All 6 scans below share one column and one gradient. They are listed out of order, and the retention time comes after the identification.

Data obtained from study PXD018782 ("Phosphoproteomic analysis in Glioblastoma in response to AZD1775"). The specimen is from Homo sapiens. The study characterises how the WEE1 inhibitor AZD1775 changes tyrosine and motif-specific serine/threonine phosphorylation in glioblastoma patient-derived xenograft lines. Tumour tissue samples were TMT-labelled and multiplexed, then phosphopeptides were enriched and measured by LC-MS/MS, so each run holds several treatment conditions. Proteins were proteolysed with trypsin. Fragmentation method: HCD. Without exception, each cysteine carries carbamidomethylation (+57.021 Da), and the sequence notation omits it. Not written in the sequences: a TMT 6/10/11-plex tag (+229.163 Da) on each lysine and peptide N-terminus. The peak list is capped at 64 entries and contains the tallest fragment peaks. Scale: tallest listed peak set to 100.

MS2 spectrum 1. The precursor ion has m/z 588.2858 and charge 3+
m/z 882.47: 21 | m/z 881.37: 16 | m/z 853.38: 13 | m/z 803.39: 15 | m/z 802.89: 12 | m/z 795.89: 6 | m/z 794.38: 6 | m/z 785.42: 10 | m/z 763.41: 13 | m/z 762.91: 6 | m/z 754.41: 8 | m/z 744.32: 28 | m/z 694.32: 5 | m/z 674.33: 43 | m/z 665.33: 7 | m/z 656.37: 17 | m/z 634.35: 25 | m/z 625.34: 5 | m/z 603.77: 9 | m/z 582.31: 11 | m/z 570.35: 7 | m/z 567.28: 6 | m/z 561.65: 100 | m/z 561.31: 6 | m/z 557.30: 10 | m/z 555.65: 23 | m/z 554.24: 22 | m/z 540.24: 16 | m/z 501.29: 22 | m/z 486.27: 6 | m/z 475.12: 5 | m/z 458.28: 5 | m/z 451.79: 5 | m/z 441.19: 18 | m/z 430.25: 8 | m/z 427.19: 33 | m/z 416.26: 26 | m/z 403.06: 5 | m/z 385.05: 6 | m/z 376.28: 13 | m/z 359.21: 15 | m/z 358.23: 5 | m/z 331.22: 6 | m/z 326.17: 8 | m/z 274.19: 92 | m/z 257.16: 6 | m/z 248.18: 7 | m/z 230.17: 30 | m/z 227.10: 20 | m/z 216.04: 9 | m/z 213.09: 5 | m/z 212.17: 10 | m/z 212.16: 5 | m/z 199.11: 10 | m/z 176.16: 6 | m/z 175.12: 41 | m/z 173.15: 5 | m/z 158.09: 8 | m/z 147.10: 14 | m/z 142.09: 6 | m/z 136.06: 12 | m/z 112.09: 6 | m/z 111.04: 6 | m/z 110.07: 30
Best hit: EAAY(+79.97)HPEVAPDVR (prob. 0.99)
Labelled peaks: 110.07 (Imm-H) | 112.09 (Imm-R-NH3) | 158.09 (y1-NH3) | 175.12 (y1) | 216.04 (Imm-Y(ph)) | 230.17 (cleaved tag) | 257.16 (y2-NH3) | 274.19 (y2) | 326.17 (internal PEV) | 331.22 (a1) | 359.21 (b1) | 430.25 (b2) | 441.19 (b5++) | 486.27 (y4) | 501.29 (b3) | 554.24 (b7++) | 557.30 (y5) | 603.77 (b8++) | 656.37 (y6) | 744.32 (b4) | 785.42 (y7) | 853.38 (a5) | 881.37 (b5) | 882.47 (y8)
Eluted at 32.5 min

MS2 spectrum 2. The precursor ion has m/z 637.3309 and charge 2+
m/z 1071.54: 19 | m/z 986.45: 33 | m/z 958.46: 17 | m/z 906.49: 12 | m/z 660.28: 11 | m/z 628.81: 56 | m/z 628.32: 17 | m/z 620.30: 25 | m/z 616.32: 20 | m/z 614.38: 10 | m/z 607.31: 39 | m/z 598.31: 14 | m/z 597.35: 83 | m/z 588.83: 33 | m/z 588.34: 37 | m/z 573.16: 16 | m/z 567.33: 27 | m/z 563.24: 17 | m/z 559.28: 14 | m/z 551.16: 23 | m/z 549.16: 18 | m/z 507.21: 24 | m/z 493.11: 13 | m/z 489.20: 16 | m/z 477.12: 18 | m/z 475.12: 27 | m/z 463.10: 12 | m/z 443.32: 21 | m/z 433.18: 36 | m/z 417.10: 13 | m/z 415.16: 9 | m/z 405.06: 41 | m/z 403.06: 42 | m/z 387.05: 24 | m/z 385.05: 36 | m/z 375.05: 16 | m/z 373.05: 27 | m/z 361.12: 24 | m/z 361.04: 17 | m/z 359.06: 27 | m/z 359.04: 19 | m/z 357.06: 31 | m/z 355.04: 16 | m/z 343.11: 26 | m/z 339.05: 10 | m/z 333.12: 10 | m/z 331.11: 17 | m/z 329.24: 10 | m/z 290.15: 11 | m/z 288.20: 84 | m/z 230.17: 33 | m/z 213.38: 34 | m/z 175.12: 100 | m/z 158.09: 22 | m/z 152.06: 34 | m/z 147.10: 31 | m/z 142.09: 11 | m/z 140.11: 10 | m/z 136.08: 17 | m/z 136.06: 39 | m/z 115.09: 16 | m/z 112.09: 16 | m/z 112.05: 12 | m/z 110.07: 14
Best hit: VREY(+79.97)ELR (prob. 0.95)
Labelled peaks: 112.09 (Imm-R-NH3) | 136.08 (Imm-Y) | 158.09 (y1-NH3) | 175.12 (y1) | 230.17 (cleaved tag) | 288.20 (y2) | 329.24 (b1) | 588.34 (precursor-H3PO4++) | 614.38 (b3) | 628.32 (precursor-H2O++) | 628.81 (precursor-NH3++) | 660.28 (y4) | 958.46 (a5) | 986.45 (b5)
Eluted at 27.4 min

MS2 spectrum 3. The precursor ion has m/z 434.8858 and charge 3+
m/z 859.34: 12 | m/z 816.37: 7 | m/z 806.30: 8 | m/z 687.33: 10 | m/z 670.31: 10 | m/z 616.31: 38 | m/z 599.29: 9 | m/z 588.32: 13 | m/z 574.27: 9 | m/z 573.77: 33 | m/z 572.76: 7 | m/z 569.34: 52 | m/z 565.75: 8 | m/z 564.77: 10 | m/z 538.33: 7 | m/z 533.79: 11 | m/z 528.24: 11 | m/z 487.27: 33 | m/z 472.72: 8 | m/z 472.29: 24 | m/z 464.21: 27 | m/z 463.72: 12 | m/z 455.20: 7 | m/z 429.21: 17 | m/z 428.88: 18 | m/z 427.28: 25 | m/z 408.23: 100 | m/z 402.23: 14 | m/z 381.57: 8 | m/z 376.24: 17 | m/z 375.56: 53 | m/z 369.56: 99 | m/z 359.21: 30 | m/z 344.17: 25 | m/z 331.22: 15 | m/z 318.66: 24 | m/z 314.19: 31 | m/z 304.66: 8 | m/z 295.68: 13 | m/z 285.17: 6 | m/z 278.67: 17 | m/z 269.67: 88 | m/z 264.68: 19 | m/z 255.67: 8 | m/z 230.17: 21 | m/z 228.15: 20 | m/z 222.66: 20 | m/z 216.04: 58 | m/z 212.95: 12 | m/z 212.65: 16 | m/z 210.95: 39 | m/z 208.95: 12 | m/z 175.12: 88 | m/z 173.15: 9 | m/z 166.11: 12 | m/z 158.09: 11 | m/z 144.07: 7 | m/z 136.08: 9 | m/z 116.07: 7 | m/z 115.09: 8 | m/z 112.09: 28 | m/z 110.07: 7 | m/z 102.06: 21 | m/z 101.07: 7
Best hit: EQEY(+79.97)IRR (prob. 0.99)
Labelled peaks: 101.07 (Imm-Q) | 102.06 (Imm-E) | 112.09 (Imm-R-NH3) | 136.08 (Imm-Y) | 158.09 (y1-NH3) | 166.11 (y2++) | 175.12 (y1) | 216.04 (Imm-Y(ph)) | 222.66 (y3++) | 230.17 (cleaved tag) | 314.19 (y2-NH3) | 331.22 (y2) | 344.17 (y4++) | 359.21 (b1) | 402.23 (precursor-H3PO4+++) | 427.28 (y3-NH3) | 428.88 (precursor-H2O+++) | 429.21 (precursor-NH3+++) | 463.72 (y6-H2O++) | 464.21 (y6-NH3++) | 472.72 (y6++) | 487.27 (b2) | 564.77 (b6++) | 588.32 (a3) | 599.29 (b3-NH3) | 616.31 (b3) | 670.31 (y4-NH3) | 687.33 (y4) | 816.37 (y5) | 859.34 (b4)
Eluted at 18.1 min

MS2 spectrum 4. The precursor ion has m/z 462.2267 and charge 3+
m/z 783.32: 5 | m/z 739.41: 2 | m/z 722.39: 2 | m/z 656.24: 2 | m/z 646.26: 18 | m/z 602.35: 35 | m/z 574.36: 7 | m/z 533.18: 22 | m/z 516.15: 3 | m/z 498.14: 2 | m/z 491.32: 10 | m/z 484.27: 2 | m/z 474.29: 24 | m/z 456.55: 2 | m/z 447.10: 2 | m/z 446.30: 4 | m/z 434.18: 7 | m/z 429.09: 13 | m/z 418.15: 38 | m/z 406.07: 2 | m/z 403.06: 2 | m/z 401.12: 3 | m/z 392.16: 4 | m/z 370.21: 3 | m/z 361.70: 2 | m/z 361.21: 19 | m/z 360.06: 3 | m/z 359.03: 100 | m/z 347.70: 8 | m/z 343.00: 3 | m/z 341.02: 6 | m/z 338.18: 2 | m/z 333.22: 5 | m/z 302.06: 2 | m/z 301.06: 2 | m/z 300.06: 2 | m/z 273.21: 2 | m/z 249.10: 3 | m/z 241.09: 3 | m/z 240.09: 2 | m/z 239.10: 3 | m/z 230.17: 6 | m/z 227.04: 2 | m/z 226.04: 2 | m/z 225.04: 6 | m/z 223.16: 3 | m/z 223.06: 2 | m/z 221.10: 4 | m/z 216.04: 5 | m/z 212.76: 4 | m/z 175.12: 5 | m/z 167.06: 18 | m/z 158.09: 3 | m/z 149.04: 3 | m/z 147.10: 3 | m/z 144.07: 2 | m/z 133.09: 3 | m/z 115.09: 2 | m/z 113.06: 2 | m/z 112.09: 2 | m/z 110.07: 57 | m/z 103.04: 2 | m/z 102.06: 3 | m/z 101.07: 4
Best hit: MLQHIDY(+79.97)R (prob. 0.99)
Labelled peaks: 101.07 (Imm-Q) | 110.07 (Imm-H) | 112.09 (Imm-R-NH3) | 158.09 (y1-NH3) | 175.12 (y1) | 216.04 (Imm-Y(ph)) | 230.17 (cleaved tag) | 333.22 (a1) | 361.21 (b1) | 361.70 (b4-NH3++) | 370.21 (b4++) | 392.16 (y5++) | 401.12 (y2-NH3) | 418.15 (y2) | 446.30 (a2) | 456.55 (precursor-NH3+++) | 474.29 (b2) | 484.27 (b6++) | 516.15 (y3-NH3) | 533.18 (y3) | 574.36 (a3) | 602.35 (b3) | 646.26 (y4) | 722.39 (b4-NH3) | 739.41 (b4) | 783.32 (y5)
Eluted at 44.3 min

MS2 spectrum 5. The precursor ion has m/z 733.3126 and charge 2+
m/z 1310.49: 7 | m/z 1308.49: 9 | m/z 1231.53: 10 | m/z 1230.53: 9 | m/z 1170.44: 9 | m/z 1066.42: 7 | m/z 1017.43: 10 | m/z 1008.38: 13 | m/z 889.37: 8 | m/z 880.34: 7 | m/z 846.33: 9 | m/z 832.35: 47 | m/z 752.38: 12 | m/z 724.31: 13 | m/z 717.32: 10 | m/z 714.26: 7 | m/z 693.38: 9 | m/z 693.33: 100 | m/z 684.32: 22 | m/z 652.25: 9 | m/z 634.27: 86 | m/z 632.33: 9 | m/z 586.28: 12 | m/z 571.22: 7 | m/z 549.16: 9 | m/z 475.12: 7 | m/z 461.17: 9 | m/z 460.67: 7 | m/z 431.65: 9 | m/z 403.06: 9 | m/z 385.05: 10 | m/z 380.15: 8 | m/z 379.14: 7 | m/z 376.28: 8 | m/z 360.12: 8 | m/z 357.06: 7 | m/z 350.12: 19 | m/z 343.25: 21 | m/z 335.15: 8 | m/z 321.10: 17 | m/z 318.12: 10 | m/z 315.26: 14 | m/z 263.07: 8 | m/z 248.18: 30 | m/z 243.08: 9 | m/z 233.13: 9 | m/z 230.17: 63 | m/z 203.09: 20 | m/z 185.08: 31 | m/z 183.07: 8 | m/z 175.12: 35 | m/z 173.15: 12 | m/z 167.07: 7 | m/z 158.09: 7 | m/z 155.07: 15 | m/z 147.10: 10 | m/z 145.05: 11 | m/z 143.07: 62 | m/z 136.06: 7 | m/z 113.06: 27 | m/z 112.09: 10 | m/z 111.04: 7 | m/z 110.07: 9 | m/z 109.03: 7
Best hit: LY(+79.97)MDGQNCR (prob. 0.99)
Labelled peaks: 112.09 (Imm-R-NH3) | 158.09 (y1-NH3) | 175.12 (y1) | 230.17 (cleaved tag) | 315.26 (a1) | 318.12 (y2-NH3) | 335.15 (y2) | 343.25 (b1) | 586.28 (b2) | 634.27 (y5) | 684.32 (precursor-H3PO4++) | 717.32 (b3) | 724.31 (precursor-H2O++) | 832.35 (b4) | 880.34 (y7) | 889.37 (b5) | 1017.43 (b6)
Eluted at 44.0 min

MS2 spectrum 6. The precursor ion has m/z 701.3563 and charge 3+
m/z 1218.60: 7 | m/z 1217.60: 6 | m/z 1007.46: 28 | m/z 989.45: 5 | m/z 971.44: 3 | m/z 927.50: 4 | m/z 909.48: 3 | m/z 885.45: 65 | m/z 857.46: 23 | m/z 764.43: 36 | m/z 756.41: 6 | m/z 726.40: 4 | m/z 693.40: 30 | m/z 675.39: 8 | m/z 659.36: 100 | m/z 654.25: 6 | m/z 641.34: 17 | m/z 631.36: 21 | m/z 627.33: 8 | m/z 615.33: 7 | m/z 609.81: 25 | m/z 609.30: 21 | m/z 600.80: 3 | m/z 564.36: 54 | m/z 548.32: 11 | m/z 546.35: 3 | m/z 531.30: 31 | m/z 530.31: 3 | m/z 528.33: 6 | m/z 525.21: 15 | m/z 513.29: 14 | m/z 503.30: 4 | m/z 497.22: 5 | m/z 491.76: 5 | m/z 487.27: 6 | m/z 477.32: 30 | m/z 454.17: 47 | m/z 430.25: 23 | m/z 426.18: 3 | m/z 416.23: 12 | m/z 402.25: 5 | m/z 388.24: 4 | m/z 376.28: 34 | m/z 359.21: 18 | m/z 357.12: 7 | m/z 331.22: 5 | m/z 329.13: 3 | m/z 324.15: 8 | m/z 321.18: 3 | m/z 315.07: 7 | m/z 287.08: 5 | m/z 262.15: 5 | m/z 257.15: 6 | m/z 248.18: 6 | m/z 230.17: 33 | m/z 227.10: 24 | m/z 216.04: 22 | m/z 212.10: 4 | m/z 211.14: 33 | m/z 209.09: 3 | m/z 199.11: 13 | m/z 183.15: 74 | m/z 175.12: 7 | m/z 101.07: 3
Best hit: EATQPEPIY(+79.97)AESTK (prob. 0.99)
Labelled peaks: 101.07 (Imm-Q) | 183.15 (internal PI-CO) | 199.11 (internal PE-CO) | 209.09 (internal PE-H2O) | 211.14 (internal PI) | 216.04 (Imm-Y(ph)) | 227.10 (internal PE) | 230.17 (cleaved tag) | 287.08 (internal Y(+79.97)A-CO) | 315.07 (internal Y(+79.97)A) | 324.15 (internal PEP) | 329.13 (internal IY(+79.97)-CO) | 331.22 (a1) | 357.12 (internal IY(+79.97)) | 359.21 (b1) | 376.28 (y1) | 402.25 (a2) | 430.25 (b2) | 454.17 (internal PIY(+79.97)) | 477.32 (y2) | 503.30 (a3) | 513.29 (b3-H2O) | 525.21 (internal PIY(+79.97)A) | 531.30 (b3) | 546.35 (y3-H2O) | 564.36 (y3) | 609.30 (y8++) | 609.81 (y8++ iso1) | 631.36 (a4) | 641.34 (b4-H2O) | 654.25 (internal PIY(+79.97)AE) | 659.36 (b4) | 675.39 (y4-H2O) | 693.40 (y4) | 756.41 (b5) | 764.43 (y5) | 857.46 (a6) | 885.45 (b6) | 989.45 (y6-H2O) | 1007.46 (y6) | 1217.60 (y8) | 1218.60 (y8 iso1)
Eluted at 45.9 min